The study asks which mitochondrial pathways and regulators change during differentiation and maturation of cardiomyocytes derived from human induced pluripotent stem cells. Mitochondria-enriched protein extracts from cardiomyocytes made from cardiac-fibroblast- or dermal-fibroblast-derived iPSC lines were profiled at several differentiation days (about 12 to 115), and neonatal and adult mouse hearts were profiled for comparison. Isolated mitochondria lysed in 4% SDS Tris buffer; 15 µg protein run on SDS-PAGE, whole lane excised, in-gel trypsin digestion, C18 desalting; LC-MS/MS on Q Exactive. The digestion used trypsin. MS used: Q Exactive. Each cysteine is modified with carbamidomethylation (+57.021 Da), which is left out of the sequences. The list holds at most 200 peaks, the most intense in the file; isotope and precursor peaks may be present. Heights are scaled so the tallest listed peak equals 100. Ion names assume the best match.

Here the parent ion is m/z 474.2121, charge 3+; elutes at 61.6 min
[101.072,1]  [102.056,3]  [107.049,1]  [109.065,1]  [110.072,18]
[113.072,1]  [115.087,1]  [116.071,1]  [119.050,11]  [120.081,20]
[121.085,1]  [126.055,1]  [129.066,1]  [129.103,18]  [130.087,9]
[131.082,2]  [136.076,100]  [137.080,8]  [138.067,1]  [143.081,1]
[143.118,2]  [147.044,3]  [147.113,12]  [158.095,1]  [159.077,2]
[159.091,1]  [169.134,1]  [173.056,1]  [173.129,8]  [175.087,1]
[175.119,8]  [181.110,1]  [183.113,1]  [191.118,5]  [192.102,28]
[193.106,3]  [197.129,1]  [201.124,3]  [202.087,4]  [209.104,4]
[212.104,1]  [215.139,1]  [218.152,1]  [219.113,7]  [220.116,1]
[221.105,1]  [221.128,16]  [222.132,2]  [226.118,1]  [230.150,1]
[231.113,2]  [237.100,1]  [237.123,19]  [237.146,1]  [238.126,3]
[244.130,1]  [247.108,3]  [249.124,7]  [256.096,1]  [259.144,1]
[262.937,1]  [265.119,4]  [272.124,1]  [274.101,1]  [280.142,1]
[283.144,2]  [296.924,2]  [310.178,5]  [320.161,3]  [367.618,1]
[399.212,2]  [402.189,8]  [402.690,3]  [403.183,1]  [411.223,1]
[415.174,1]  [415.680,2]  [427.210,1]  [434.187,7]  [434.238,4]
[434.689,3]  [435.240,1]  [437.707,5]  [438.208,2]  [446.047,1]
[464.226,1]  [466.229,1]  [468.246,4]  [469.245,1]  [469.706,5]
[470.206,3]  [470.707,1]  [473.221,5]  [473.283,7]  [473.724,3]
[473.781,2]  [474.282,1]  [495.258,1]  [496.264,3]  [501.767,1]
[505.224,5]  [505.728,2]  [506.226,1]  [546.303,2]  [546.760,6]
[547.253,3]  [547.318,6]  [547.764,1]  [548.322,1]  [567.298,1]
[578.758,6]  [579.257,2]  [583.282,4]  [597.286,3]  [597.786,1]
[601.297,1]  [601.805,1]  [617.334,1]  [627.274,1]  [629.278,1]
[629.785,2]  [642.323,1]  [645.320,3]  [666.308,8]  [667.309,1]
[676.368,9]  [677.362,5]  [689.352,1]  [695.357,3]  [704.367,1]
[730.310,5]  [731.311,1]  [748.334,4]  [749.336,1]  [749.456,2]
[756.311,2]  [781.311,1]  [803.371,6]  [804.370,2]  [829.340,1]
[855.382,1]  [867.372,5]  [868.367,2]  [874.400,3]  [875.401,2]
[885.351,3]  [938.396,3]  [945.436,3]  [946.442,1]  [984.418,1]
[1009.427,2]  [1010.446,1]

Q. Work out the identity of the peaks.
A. 110.072 imm H, 115.087 internal AA-28, 120.081 imm F, 121.085 imm F isotope, 129.103 y1-18, 130.087 y1-17, 131.082 internal GT-28, 136.076 imm Y, 137.080 imm Y isotope, 143.081 internal AA, 147.113 y1, 159.077 internal GT, 173.056 internal DG, 181.110 internal AH-28, 191.118 internal FA-28, 209.104 internal AH, 219.113 internal FA, 220.116 internal FA isotope, 221.128 internal TF-28, 222.132 internal TF-28 isotope, 231.113 internal TF-18, 237.123 a2, 238.126 a2 isotope, 247.108 b2-18, 249.124 internal TF, 265.119 b2, 280.142 internal AAH, 310.178 y2, 320.161 internal TFA, 402.189 y7-64^2+, 402.690 y7-64^2+ isotope, 411.223 y3, 427.210 internal FAAH, 434.187 y7^2+, 434.689 y7^2+ isotope, 437.707 y8-64^2+, 438.208 y8-64^2+ isotope, 468.246 y4, 469.245 y4 isotope, 469.706 y8^2+, 470.206 y8^2+ isotope, 470.707 y8^2+ 2nd isotope, 505.224 y9^2+, 505.728 y9^2+ isotope, 506.226 y9^2+ 2nd isotope, 546.760 y10-64^2+, 578.758 y10^2+, 579.257 y10^2+ isotope, 597.286 y11-64^2+, 597.786 y11-64^2+ isotope, 629.278 y11^2+, 666.308 y6-64, 667.309 y6-64 isotope, 730.310 y6, 731.311 y6 isotope, 803.371 y7-64, 804.370 y7-64 isotope, 867.372 y7, 938.396 y8

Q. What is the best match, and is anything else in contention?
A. YTFAAHM[Oxidation]DGTYK (confidence 99%)

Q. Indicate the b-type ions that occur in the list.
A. b2.

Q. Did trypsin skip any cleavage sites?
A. No site was missed.